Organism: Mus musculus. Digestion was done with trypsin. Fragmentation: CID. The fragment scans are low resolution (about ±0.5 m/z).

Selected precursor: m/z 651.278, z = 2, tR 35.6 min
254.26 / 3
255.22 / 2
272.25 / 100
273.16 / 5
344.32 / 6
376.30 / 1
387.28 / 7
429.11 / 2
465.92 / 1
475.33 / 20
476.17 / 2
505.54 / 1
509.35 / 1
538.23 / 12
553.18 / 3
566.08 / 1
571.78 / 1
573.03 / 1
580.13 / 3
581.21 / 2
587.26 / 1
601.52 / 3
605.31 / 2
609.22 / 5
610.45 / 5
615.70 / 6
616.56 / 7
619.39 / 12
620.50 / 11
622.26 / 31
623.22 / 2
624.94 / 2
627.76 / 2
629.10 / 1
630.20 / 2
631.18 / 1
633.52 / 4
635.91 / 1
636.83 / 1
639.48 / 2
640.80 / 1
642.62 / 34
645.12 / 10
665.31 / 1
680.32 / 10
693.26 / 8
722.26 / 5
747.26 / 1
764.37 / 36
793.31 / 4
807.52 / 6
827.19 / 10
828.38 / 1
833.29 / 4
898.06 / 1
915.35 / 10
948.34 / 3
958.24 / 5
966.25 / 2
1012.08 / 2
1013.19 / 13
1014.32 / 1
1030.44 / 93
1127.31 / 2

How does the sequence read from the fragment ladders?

With m/z 651.278 and charge 2+, the precursor has a neutral mass of 1300.541 Da.

y series read C-terminus first; origin at water plus a proton (19.018):
y2 272.25: +253.23 = a gap consistent with P + R
y3 387.28: +115.03 = D
y ion 538.23: +150.95 = a stretch of undetermined residues
y ion 609.22: +70.99 = A
y ion 680.32: +71.10 = A
y ion 827.19: +146.87 = maybe F, or M(+15.99)
y ion 958.24: +131.05 = M
MH+ exceeds the last y ion by 343.31, corresponding to N with the terminal +229.16

The b ions, taken from the N-terminus, build up from a proton (1.007):
b1 344.32: +343.31 = N with the terminal +229.16
b2 475.33: +131.01 = M
b3 622.26: +146.93 = maybe F, or M(+15.99)
b4 693.26: +71.00 = A
b5 764.37: +71.11 = A
b ion 915.35: +150.98 = a stretch of undetermined residues
b ion 1030.44: +115.09 = D
Gap between the last b ion and the whole peptide (MH+, less water): 253.10 = a gap consistent with P + R

Reading, N- to C-terminus: (tmt)-NM[146.93 Da]AA[150.98 Da]D[253.23 Da] (unresolved stretches are given as masses).

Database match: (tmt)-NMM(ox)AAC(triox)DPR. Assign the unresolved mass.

146.93 Da is M(ox), whose residues add up to 147.035.
150.98 Da is C(triox), whose residues add up to 150.994.
253.23 Da is PR, whose residues add up to 253.154.
The whole peptide comes to 1300.541 Da, against 1300.541 measured.

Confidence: 0.90
Fragment assignments: {"272.25": "y2", "1030.44": "b7", "764.37": "b5", "642.62": "p-H2O^2", "622.26": "b3", "475.33": "b2", "1013.19": "b7-NH3", "538.23": "y4", "680.32": "y6", "915.35": "b6", "827.19": "y7", "693.26": "b4", "387.28": "y3", "344.32": "b1", "609.22": "y5", "958.24": "y8", "254.26": "y2-H2O", "623.22": "b3 M+1", "476.17": "b2 M+1", "1014.32": "b7-NH3 M+1", "828.38": "y7 M+1"}